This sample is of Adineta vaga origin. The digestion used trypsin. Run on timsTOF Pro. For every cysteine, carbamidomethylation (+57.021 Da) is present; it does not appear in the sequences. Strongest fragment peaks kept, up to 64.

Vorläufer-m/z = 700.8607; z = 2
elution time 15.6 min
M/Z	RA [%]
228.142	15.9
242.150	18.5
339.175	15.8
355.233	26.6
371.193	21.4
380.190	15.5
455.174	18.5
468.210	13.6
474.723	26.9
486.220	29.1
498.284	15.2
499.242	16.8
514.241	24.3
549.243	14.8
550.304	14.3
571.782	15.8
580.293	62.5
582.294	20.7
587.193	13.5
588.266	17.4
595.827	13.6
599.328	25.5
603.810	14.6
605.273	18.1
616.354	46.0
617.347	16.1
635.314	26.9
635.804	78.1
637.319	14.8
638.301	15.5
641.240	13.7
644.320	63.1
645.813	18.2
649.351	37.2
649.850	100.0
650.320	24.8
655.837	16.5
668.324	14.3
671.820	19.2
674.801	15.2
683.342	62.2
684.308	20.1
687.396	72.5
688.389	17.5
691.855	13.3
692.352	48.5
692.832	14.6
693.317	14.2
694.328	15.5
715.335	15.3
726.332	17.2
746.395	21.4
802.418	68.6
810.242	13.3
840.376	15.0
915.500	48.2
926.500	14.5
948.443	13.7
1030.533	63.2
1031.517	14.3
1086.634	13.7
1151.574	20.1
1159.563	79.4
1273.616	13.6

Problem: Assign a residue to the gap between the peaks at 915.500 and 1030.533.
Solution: The spacing of 115.033 matches aspartate (D), whose residue mass is 115.027.

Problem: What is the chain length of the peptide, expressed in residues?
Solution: Residue count: 12.

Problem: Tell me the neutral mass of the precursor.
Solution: The value is 1399.707 Da, the product of (m/z − 1.00728) and 2.

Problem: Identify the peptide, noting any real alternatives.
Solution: LQEDLDAAQNRK (confidence 0.99)

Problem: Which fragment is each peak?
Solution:
| m/z | ion |
|---|---|
| 616.354 | y5 |
| 687.396 | y6 |
| 802.418 | y7 |
| 915.500 | y8 |
| 1030.533 | y9 |
| 1159.563 | y10 |
| 580.293 | y10++ |
| 644.320 | y11++ |
| 242.150 | b2 |
| 371.193 | b3 |
| 486.220 | b4 |
| 599.328 | y5-NH3 |
| 571.782 | y10-NH3++ |
| 635.314 | y11-H2O++ |
| 635.804 | y11-NH3++ |
| 468.210 | b4-H2O |
| 691.855 | p-H2O++ |
| 692.352 | p-NH3++ |

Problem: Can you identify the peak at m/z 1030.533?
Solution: Peak at m/z 1030.533, assigned y9: the last 9 residues (DLDAAQNRK), charge 1+.

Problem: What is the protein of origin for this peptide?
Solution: AAA+ ATPase domain-containing protein (EDS130_LOCUS17131, A0A814K1L8, Adineta ricciae), residues 2841 to 2852; it is shared, with other genes numbering 2.

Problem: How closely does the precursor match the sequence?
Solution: Theoretical m/z 700.8601; mass error +0.9 ppm.